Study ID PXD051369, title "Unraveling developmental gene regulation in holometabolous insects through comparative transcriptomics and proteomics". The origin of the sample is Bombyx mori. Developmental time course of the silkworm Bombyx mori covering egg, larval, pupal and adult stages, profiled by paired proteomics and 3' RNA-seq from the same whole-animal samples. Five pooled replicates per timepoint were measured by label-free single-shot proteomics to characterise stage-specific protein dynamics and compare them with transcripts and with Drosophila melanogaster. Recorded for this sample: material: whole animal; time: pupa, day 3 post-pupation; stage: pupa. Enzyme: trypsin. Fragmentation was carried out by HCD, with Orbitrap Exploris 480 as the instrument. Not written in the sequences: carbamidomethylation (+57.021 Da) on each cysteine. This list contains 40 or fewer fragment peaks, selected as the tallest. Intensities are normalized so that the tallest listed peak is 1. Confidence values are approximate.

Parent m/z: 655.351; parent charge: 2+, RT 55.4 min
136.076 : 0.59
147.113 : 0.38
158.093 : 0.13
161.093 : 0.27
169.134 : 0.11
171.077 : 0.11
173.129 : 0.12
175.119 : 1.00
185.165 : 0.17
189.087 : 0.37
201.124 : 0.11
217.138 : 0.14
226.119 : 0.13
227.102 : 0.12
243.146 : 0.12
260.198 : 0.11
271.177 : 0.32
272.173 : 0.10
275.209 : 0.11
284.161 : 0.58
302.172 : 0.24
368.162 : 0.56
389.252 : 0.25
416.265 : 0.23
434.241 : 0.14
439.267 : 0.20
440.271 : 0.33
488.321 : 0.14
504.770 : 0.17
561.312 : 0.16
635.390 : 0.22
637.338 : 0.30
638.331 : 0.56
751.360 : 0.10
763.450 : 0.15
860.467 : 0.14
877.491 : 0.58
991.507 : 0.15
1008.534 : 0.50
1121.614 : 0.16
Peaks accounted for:
147.11: y1
161.09: a2
171.08: b2-H2O
173.13: int(SL-CO)
189.09: b2
201.12: int(SL)
243.15: int(NK)
275.21: y2
284.16: b3-H2O
302.17: b3
389.25: y3
488.32: y4
504.77: y8(2+)
561.31: y9(2+)
635.39: y5
763.45: y6
860.47: y7-NH3
877.49: y7
991.51: y8-NH3
1008.53: y8
1121.61: y9
Best match: TSLMNQFVNKK
Match confidence: high, 99%
Not ruled out: none found
Monoisotopic mass: 1308.6860 Da; Matched intensity: 48%; Backbone bonds with an ion: 9 of 10; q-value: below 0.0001; Neutral mass: 1308.687 Da